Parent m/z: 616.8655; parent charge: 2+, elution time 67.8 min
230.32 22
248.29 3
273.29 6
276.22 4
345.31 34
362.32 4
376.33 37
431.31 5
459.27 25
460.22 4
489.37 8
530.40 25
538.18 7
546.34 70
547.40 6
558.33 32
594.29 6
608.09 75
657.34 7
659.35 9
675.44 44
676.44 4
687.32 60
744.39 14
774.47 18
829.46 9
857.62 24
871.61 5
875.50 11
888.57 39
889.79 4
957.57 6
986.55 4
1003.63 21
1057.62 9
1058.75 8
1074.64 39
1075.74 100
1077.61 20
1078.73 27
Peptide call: [TMT6plex]-DNVEGLK[TMT6plex]
Probability correct: 0.99
Calculated mass: 1231.7178 Da; Explained intensity: 65%; Bonds covered: 6 of 6; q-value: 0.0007; Protein match: Alpha-galactosidase (PAPYR_53, A0ABQ8V192); Protein's organism: Paratrimastix pyriformis; Observed mass: 1231.716 Da; Residues whose order the peaks leave open: none
Interpreted peaks: 608.09: parent-H2O++, 546.34: y3, 687.32: b4, 675.44: y4, 888.57: y6, 376.33: y1, 345.31: b1, 558.33: b3, 530.40: a3, 459.27: b2, 857.62: b6, 774.47: y5, 744.39: b5, 829.46: a6, 659.35: a4, 489.37: y2, 657.34: y4-H2O, 547.40: y3 M+1, 871.61: y6-NH3, 431.31: a2, 460.22: b2 M+1, 676.44: y4 M+1

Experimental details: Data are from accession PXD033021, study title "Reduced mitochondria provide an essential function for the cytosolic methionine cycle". The sample analysed here came from Paratrimastix pyriformis. Recorded for this sample: material: cells; tmt channels: differential centrifugation subcellular fractions (LOPIT). Proteolysis was carried out with trypsin. MS instrument: Orbitrap Fusion | fragmentation: CID. The fragment scans are low resolution (about ±0.5 m/z).